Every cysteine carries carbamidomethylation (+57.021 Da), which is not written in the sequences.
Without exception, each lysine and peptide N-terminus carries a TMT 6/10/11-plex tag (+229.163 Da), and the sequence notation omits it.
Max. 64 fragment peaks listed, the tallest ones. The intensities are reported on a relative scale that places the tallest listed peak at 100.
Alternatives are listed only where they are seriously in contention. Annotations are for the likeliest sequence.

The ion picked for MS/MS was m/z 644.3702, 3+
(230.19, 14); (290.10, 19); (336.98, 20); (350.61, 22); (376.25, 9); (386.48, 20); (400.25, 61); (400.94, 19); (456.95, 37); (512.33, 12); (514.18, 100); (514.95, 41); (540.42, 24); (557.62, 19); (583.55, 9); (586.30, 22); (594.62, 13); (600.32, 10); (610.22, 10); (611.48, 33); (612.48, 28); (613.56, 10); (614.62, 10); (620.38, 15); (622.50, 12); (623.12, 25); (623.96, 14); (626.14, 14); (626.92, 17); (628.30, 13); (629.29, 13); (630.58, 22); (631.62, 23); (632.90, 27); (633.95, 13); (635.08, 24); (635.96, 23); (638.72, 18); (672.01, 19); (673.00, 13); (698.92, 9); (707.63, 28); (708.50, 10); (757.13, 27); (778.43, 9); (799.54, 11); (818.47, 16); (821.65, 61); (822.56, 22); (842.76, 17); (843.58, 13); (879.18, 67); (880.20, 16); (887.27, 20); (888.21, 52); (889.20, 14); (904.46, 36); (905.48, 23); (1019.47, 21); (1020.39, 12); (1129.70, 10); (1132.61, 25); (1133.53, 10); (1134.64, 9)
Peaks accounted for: 290.10 -> y2 +DR, 818.47 -> y8, 1019.47 -> y10 +NS, 1132.61 -> y11 +I, 799.54 -> b3 +KLV, 400.25 -> b3++, 456.95 -> b4++ +I, 514.18 -> b5++ +N, 557.62 -> b6++ +S, 586.30 -> b7++ +G, 672.01 -> b9++ +N[Deamidated]G, 707.63 -> b10++ +A, 757.13 -> b11++ +V, 821.65 -> b12++ +E, 879.18 -> b13++ +D, 638.72 -> parent-H2O+++, 1020.39 -> y10 isotope, 1133.53 -> y11 isotope
Ranking: {"KLVINSGN[Deamidated]GAVEDR": 0.65, "KLVIN[Deamidated]SGNGAVEDR": 0.30}
The doubt is over which residue is modified.
Source protein: CD44 antigen (CD44, P16070) | Location: 681-694 | Protein's organism: Homo sapiens | Precursor neutral mass: 1930.089 Da

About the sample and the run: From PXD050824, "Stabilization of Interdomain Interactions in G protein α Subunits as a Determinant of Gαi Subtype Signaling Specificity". The biological source of the sample is Homo sapiens. Proximity-labeling proteomics compared the interaction partners of the closely related G protein subunits Gαi1 and Gαi2 to explain why Gαi1 engages targets such as PDZ-RhoGEF more strongly. Labeled proteins were digested on bead, multiplexed with TMT 11-plex and fractionated, so each run mixes all conditions. The digest was prepared with trypsin. The instrument in this experiment was Orbitrap Fusion; ions were fragmented by CID. Fragment masses are of low resolution, good to about 0.5 m/z.